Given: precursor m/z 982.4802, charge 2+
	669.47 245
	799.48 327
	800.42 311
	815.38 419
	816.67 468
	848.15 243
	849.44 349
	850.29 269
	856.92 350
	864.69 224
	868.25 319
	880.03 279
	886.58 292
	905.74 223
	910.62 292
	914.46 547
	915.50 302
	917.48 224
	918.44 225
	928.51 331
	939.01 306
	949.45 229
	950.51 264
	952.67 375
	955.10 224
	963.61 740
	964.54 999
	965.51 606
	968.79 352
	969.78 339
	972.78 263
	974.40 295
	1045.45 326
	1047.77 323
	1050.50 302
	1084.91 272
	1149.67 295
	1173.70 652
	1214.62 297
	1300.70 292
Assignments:
815.38: b7
914.46: b8
915.50: b8 iso1
1045.45: b9
1050.50: y9
1149.67: y10
1173.70: b10
Assignment: KVEETDIVMQEVETVSQ - possible
Observed mass: 1962.946 Da

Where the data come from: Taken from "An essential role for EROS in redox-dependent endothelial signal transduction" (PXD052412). The material is from Homo sapiens. The sample: strain: HUVEC; material: cells. Proteolysis was carried out with trypsin. Acquisition details: instrument LTQ Orbitrap Elite, fragmentation CID. Expect fragment mass errors of up to 0.5 m/z.